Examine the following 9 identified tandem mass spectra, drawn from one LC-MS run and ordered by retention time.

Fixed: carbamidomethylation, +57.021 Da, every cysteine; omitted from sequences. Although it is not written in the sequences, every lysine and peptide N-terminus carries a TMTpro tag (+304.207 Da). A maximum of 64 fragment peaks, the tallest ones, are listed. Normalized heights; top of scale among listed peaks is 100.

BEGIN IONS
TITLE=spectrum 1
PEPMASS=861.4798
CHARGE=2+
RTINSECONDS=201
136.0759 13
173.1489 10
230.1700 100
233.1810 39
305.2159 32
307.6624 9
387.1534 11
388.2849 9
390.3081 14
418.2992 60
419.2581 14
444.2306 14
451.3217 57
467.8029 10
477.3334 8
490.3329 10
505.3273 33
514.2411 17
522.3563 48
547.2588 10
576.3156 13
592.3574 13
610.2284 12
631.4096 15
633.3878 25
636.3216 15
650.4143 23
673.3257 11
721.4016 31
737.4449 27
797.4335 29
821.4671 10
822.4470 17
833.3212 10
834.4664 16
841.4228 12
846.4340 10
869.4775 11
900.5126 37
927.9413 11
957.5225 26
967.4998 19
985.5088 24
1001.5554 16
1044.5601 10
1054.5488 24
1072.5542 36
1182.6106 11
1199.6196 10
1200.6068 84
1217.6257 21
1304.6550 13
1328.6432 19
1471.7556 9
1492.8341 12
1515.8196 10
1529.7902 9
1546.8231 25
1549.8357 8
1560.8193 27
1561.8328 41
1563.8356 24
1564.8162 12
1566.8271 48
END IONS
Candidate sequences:
- LSSETYSQAK, 99%
Elemental formula: C63[13C]14H126N14[15N]4O25
Calculated monoisotopic mass: 1720.9493 Da
Cleavages seen: 9 of 9
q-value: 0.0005
Protein's organism: Homo sapiens
Explained peaks: 451.3217: y1, 522.3563: y2, 650.4143: y3, 737.4449: y4, 900.5126: y5, 1001.5554: y6, 1217.6257: y8, 1304.6550: y9, 418.2992: b1, 505.3273: b2, 592.3574: b3, 721.4016: b4, 822.4470: b5, 985.5088: b6, 1072.5542: b7, 1200.6068: b8, 633.3878: y3-NH3, 1199.6196: y8-H2O, 967.4998: b6-H2O, 1054.5488: b7-H2O, 1182.6106: b8-H2O, 390.3081: a1, 477.3334: a2, 957.5225: a6, 136.0759: Imm-Y, 305.2159: intact tag

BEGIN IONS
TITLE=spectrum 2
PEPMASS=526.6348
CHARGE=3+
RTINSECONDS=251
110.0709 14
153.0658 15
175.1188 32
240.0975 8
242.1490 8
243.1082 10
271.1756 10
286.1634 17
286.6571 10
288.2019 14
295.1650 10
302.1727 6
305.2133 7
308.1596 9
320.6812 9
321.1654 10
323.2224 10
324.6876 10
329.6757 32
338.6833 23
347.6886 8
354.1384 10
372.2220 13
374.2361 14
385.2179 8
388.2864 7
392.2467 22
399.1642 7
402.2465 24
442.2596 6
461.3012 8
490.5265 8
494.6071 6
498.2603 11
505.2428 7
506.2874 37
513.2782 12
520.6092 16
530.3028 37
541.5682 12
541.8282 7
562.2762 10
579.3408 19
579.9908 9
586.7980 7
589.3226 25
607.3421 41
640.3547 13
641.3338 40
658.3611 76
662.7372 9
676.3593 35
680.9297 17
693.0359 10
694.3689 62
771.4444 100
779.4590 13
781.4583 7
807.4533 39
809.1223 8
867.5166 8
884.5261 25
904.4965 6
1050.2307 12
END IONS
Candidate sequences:
- SNTSLLQQNLR, 99%
Elemental formula: C60[13C]7H117N19[15N]2O22
Calculated monoisotopic mass: 1576.8858 Da
Cleavages seen: 10 of 10
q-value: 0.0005
Protein's organism: Homo sapiens
Explained peaks: 175.1188: y1, 288.2019: y2, 402.2465: y3, 530.3028: y4, 658.3611: y5, 771.4444: y6, 884.5261: y7, 392.2467: b1, 506.2874: b2, 607.3421: b3, 694.3689: b4, 807.4533: b5, 271.1756: y2-NH3, 385.2179: y3-NH3, 513.2782: y4-NH3, 641.3338: y5-NH3, 589.3226: b3-H2O, 676.3593: b4-H2O, 579.3408: a3, 779.4590: a5, 242.1490: internal-LQ, 243.1082: internal-QN, 302.1727: internal-TSL, 305.2133: intact tag

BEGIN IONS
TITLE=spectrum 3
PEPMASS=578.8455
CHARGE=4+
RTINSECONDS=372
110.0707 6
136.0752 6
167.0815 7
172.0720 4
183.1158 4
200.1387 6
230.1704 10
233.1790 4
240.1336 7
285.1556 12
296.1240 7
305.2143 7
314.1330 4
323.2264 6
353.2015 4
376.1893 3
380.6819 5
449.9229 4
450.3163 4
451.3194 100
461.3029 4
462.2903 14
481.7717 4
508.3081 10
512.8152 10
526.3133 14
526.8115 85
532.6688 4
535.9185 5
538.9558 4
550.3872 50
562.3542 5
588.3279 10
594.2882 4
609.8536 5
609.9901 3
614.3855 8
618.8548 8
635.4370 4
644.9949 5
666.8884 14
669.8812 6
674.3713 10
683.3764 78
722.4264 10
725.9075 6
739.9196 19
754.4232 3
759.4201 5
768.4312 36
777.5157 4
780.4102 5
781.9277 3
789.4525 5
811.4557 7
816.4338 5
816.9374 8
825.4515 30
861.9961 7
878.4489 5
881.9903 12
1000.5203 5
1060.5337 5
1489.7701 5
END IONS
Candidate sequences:
- EGKEPSEIGNLVK, 99%
Elemental formula: C84[13C]21H177N19[15N]6O31
Calculated monoisotopic mass: 2311.3569 Da
Cleavages seen: 9 of 12
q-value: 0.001
Protein's organism: Homo sapiens
Explained peaks: 451.3194: y1, 550.3872: y2, 777.5157: y4, 462.2903: b3(2+), 526.8115: b4(2+), 618.8548: b6(2+), 683.3764: b7(2+), 739.9196: b8(2+), 768.4312: b9(2+), 825.4515: b10(2+), 881.9903: b11(2+), 609.8536: b6-H2O(2+), 674.3713: b7-H2O(2+), 759.4201: b9-H2O(2+), 816.9374: b10-NH3(2+), 172.0720: internal-GN, 285.1556: internal-IGN, 296.1240: internal-EPS-H2O, 314.1330: internal-EPS, 562.3542: internal-KE, 305.2143: intact tag

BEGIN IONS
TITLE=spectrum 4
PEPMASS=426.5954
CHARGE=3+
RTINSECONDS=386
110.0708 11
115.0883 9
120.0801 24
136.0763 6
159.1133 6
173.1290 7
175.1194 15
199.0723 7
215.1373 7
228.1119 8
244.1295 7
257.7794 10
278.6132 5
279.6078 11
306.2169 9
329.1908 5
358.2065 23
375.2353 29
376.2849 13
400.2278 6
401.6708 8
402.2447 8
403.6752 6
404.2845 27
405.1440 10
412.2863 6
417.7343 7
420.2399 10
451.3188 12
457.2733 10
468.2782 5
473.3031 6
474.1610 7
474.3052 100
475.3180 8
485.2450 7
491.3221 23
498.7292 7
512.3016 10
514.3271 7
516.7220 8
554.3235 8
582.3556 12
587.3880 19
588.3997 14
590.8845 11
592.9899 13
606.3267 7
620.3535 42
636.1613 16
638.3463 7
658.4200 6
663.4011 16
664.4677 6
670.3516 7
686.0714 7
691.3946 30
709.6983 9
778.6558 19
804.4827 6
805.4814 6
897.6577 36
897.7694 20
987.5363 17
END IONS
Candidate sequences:
- VSEAIVSIR, 99%
Elemental formula: C50[13C]7H101N13[15N]2O17
Calculated monoisotopic mass: 1276.7675 Da
Cleavages seen: 7 of 8
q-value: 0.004
Protein's organism: Homo sapiens
Explained peaks: 175.1194: y1, 375.2353: y3, 474.3052: y4, 587.3880: y5, 658.4200: y6, 404.2845: b1, 491.3221: b2, 620.3535: b3, 691.3946: b4, 804.4827: b5, 358.2065: y3-NH3, 457.2733: y4-NH3, 473.3031: b2-H2O, 376.2849: a1, 663.4011: a4, 805.4814: b5 13C

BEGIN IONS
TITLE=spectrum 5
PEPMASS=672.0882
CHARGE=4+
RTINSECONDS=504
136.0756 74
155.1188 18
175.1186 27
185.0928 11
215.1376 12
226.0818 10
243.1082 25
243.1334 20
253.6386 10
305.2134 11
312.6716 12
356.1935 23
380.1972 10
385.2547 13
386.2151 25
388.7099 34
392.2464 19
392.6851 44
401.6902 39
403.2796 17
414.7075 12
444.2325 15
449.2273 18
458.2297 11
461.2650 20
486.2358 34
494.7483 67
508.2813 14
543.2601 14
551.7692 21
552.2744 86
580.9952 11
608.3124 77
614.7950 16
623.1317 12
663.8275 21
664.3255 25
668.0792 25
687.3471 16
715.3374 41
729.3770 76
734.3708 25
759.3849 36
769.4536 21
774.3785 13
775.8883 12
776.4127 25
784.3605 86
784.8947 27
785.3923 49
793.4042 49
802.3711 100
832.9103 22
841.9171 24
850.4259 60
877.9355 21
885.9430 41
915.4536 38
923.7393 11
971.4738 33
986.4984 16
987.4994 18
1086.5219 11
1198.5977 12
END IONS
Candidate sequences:
- SCYSLANQLELNPDFSRPNR, 99%
Elemental formula: C109[13C]7H182N32[15N]2O37S
Calculated monoisotopic mass: 2684.3301 Da
Cleavages seen: 14 of 19
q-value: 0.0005
Protein's organism: Homo sapiens
Explained peaks: 175.1186: y1, 386.2151: y3, 776.4127: y6, 388.7099: y6(2+), 494.7483: y8(2+), 551.7692: y9(2+), 608.3124: y10(2+), 729.3770: y12(2+), 793.4042: y13(2+), 850.4259: y14(2+), 885.9430: y15(2+), 392.2464: b1, 552.2744: b2, 715.3374: b3, 802.3711: b4, 915.4536: b5, 986.4984: b6, 759.3849: y6-NH3, 380.1972: y6-NH3(2+), 971.4738: y8-NH3, 486.2358: y8-NH3(2+), 543.2601: y9-NH3(2+), 1198.5977: y10-NH3, 663.8275: y11-H2O(2+), 664.3255: y11-NH3(2+), 784.8947: y13-NH3(2+), 841.9171: y14-NH3(2+), 784.3605: b4-H2O, 687.3471: a3, 774.3785: a4, 215.1376: internal-LE-CO, 243.1082: internal-NQ, 243.1334: internal-LE, 356.1935: internal-NQL, 136.0756: Imm-Y, 305.2134: intact tag, 785.3923: y13-NH3(2+) 13C, 987.4994: b6 13C

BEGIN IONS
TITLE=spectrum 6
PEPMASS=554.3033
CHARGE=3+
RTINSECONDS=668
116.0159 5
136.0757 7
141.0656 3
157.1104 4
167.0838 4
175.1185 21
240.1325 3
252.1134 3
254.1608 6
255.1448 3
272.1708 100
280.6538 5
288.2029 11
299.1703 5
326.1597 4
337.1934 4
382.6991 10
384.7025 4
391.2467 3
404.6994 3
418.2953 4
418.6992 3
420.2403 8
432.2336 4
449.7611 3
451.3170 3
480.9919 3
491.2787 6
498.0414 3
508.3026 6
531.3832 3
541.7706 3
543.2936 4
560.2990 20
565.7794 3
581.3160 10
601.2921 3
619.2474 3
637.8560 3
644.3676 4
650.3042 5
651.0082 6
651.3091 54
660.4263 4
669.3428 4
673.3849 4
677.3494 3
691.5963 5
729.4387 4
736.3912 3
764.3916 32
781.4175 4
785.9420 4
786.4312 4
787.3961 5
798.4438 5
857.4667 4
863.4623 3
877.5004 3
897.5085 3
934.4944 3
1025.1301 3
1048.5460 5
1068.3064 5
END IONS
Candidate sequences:
- DACLVANILDPR, 99%
Elemental formula: C65[13C]7H122N18[15N]2O22S
Calculated monoisotopic mass: 1659.8939 Da
Cleavages seen: 9 of 11
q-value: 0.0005
Protein's organism: Homo sapiens
Explained peaks: 175.1185: y1, 272.1708: y2, 798.4438: y7, 897.5085: y8, 420.2403: b1, 491.2787: b2, 651.3091: b3, 764.3916: b4, 863.4623: b5, 934.4944: b6, 1048.5460: b7, 254.1608: y2-H2O, 255.1448: y2-NH3, 781.4175: y7-NH3, 736.3912: a4, 299.1703: internal-ANI

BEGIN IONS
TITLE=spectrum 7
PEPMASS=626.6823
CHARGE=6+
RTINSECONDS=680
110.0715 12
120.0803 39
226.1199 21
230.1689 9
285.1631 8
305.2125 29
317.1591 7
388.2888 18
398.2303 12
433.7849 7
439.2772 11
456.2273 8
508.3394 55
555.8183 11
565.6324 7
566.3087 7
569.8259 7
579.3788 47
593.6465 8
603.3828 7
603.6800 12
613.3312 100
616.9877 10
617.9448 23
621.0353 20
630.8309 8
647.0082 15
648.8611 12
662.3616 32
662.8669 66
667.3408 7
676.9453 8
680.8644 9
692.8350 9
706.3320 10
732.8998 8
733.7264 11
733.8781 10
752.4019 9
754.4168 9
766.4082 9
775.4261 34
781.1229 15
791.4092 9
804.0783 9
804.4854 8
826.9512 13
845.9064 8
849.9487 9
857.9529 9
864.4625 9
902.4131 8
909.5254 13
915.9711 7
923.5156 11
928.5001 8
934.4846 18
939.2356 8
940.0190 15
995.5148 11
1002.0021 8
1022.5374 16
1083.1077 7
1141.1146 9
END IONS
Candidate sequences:
- EKEDDVPQFTSAGENFDKLLAGK, 90%
Elemental formula: C143[13C]28H272N32[15N]8O52
Calculated monoisotopic mass: 3754.0571 Da
Cleavages seen: 8 of 22
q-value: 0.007
Protein's organism: Homo sapiens
Explained peaks: 508.3394: y2, 579.3788: y3, 676.9453: y7(2+), 433.7849: b2(2+), 555.8183: b4(2+), 613.3312: b5(2+), 662.8669: b6(2+), 775.4261: b8(2+), 766.4082: b8-H2O(2+), 934.4846: b11-NH3(2+), 120.0803: Imm-F, 305.2125: intact tag

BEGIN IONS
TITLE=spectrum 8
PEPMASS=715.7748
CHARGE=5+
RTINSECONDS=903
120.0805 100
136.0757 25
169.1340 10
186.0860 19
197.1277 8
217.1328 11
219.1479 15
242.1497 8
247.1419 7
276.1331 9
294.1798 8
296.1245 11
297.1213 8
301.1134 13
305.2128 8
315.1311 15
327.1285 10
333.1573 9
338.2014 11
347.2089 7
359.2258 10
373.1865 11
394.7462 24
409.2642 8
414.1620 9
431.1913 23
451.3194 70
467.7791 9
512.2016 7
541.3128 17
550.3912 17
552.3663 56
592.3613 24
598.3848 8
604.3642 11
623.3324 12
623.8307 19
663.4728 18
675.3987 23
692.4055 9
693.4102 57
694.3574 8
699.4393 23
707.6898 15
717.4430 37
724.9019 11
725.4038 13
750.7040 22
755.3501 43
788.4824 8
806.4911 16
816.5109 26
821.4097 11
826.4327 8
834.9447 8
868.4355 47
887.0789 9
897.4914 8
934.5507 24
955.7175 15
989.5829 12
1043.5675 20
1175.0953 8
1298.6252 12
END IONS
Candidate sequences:
- SSLTIQFVEGQFVDSYDPTIENTFTK, 90%
Elemental formula: C150[13C]14H250N32[15N]4O52
Calculated monoisotopic mass: 3573.8376 Da
Cleavages seen: 8 of 25
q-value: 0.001
Protein's organism: Homo sapiens
Explained peaks: 451.3194: y1, 552.3663: y2, 699.4393: y3, 1043.5675: y6, 592.3613: b3, 693.4102: b4, 806.4911: b5, 934.5507: b6, 897.4914: y5-NH3, 675.3987: b4-H2O, 788.4824: b5-H2O, 297.1213: internal-EGQ-H2O, 315.1311: internal-EGQ, 333.1573: internal-GQF, 120.0805: Imm-F, 136.0757: Imm-Y, 305.2128: intact tag

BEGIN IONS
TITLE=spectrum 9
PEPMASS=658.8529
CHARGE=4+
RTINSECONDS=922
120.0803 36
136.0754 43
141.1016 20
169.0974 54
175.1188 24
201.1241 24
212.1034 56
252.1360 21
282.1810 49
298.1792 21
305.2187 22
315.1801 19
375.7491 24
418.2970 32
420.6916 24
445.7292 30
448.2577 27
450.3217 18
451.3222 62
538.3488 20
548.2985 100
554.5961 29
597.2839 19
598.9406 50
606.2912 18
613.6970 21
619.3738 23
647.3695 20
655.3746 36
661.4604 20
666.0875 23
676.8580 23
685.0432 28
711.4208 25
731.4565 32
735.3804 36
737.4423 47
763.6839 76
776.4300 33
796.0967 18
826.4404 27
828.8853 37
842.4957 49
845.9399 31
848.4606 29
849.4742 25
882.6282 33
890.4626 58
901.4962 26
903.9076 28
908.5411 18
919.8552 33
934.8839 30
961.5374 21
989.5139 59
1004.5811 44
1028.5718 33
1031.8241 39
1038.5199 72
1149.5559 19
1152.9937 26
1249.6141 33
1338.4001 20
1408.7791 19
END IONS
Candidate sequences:
- ENVQDVLPALPNPDDYFLLR, 90%
Elemental formula: C114[13C]7H187N27[15N]2O36
Calculated monoisotopic mass: 2631.3869 Da
Cleavages seen: 9 of 19
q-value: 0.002
Explained peaks: 175.1188: y1, 711.4208: y5, 826.4404: y6, 1038.5199: y8, 1249.6141: y10, 548.2985: b2, 647.3695: b3, 890.4626: b5, 989.5139: b6, 619.3738: a3, 282.1810: internal-LPA, 120.0803: Imm-F, 136.0754: Imm-Y

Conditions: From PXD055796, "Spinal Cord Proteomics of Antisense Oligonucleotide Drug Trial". This one is from Homo sapiens. Experimental condition: run type: fraction series; material: spinal cord tissue; extract: high-pH reversed-phase peptide fraction; fraction: 86. Peptides were produced with trypsin as the protease. These are HCD spectra acquired on Orbitrap Astral.